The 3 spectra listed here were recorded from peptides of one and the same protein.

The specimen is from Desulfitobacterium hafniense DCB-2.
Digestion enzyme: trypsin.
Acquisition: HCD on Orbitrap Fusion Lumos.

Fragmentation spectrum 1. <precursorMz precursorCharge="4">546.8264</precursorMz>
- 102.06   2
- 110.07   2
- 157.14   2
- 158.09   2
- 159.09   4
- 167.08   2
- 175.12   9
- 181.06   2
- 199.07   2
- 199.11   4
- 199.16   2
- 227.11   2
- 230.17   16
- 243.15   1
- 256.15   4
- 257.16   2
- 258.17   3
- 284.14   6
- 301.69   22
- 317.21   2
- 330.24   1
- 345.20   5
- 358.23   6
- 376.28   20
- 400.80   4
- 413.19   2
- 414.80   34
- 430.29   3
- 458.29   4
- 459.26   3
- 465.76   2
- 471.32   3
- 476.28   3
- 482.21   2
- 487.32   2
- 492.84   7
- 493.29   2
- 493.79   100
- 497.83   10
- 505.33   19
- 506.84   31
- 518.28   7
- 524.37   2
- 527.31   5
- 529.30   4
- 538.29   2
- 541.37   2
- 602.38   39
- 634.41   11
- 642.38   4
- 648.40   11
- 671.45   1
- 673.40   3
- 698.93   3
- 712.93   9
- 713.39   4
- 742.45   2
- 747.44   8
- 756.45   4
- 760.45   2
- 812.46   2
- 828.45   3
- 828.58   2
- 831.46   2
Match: (+229.16)-QLK(+229.16)PSPWESAPEK(+229.16)
Confidence: 0.99
Peak annotations: immonium E (102.06), immonium W (159.09), int. PE-28 (199.11), int. PE (227.11), whole tag (230.17), int. PW-28 (256.15), int. PW (284.14), y3^2 (301.69), a1 (330.24), b1 (358.23), y1 (376.28), int. PWE (413.19), b3^2 (414.80), b2 (471.32), y2-18 (487.32), b5-18^2 (497.83), y2 (505.33), b5^2 (506.84), y7^2 (538.29), y3 (602.38), b7^2 (648.40), b8^2 (712.93), y5-18 (742.45), b9-18^2 (747.44), b9^2 (756.45), y5 (760.45), b3 (828.58)

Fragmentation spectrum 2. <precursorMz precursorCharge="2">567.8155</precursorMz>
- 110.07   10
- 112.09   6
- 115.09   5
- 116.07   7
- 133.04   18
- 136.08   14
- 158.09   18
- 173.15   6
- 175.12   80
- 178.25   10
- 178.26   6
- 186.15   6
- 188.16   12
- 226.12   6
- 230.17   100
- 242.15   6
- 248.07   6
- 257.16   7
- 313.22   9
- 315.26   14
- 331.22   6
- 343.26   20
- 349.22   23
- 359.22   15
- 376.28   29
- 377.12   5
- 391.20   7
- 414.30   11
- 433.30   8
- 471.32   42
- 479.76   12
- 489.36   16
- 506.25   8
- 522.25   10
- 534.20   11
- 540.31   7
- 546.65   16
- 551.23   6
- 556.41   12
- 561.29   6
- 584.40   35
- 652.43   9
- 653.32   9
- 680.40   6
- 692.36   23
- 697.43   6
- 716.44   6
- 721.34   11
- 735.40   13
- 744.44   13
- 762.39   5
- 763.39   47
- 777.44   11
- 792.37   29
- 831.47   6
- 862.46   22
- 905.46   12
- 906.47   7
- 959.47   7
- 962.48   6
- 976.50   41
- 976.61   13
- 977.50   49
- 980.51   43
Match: (+229.16)-LAGIC(+57.02)SER
Confidence: 0.99
Peak annotations: immonium R-17 (112.09), immonium C(cam) (133.04), y1-17 (158.09), y1 (175.12), whole tag (230.17), int. AGI (242.15), a1 (315.26), b1 (343.26), int. C(+57.02)SE (377.12), y3 (391.20), b2 (414.30), b3 (471.32), y4-17 (534.20), y4 (551.23), a4 (556.41), b4 (584.40), a5 (716.44), y6 (721.34), b5 (744.44), y7 (792.37), b6 (831.47)

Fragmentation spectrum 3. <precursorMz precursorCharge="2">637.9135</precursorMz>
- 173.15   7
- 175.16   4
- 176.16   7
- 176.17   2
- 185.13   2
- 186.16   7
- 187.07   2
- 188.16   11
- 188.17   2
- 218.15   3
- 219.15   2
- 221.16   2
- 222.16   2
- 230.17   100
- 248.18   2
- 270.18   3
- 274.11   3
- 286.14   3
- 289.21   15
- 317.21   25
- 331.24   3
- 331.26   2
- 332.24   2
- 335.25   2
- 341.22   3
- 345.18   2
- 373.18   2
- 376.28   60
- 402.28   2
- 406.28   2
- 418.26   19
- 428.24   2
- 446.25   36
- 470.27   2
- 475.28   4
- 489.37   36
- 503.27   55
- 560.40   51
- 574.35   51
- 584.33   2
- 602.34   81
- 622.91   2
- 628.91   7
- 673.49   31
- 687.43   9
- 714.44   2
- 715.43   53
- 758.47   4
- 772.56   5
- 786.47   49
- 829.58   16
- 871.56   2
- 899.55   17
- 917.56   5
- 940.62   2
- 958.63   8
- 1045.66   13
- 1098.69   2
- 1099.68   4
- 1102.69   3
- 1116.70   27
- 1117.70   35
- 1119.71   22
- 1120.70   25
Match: (+229.16)-SEGVIALK(+229.16)
Confidence: 0.99
Peak annotations: int. IA (185.13), int. EG (187.07), whole tag (230.17), int. GVI (270.18), int. EGV (286.14), a1 (289.21), b1 (317.21), int. GVIA (341.22), y1 (376.28), a2 (418.26), b2-18 (428.24), b2 (446.25), a3 (475.28), y2 (489.37), b3 (503.27), y3 (560.40), a4 (574.35), b4-18 (584.33), b4 (602.34), precursor-18^2 (628.91), y4 (673.49), a5 (687.43), b5 (715.43), a6 (758.47), y5 (772.56), b6 (786.47), y6 (829.58), a7 (871.56), b7 (899.55), y7-18 (940.62), y7 (958.63)

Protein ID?
4-hydroxy-3-methylbut-2-enyl diphosphate reductase (ispH, B8G2Q3).

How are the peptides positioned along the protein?
LAGICSER (221-228), SEGVIALK (321-328), QLKPSPWESAPEK (540-552).

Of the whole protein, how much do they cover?
The coverage comes to 29 of 661 residues, or 4%.